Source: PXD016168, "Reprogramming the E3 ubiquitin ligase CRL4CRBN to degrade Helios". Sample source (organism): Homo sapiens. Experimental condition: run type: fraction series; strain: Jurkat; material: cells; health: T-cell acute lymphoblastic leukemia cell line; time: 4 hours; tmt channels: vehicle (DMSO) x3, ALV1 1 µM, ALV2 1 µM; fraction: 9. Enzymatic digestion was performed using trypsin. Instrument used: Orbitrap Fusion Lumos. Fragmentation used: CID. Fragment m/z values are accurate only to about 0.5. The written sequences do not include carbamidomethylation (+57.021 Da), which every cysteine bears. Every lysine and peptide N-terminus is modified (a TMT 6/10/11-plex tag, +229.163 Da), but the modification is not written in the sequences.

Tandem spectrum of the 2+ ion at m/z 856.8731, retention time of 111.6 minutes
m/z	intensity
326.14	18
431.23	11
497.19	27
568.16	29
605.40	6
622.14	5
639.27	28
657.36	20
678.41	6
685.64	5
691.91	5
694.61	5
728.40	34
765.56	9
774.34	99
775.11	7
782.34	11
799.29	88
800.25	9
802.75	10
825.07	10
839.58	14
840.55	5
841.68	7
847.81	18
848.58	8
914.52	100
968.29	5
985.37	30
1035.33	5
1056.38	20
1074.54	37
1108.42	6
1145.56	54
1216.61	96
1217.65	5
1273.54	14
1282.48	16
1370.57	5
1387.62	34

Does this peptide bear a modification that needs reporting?
No.

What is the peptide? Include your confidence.
NSPEAWCAAGNCF (0.99)

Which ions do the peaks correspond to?
- y(2), 326.14
- b(2), 431.23
- y(4), 497.19
- y(5), 568.16
- y(6)-NH3, 622.14
- y(6), 639.27
- b(4), 657.36
- b(5), 728.40
- y(7)-NH3, 782.34
- y(7), 799.29
- y(7) isotope, 800.25
- parent-H2O++, 847.81
- b(6), 914.52
- y(8)-NH3, 968.29
- y(8), 985.37
- y(9), 1056.38
- b(7), 1074.54
- b(8), 1145.56
- b(9), 1216.61
- b(9) isotope, 1217.65
- b(10), 1273.54
- y(11), 1282.48
- b(11)-NH3, 1370.57
- b(11), 1387.62

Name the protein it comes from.
Cell division cycle protein 27 homolog (CDC27, P30260), residues 565 to 577.

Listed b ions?
b2, b4, b5, b6, b7, b8, b9, b10 and b11.

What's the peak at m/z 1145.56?
At m/z 1145.56: b(8), corresponding to the first 8 residues (NSPEAWCA), charge 1+.

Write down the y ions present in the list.
y2, y4, y5, y6, y7, y8, y9 and y11.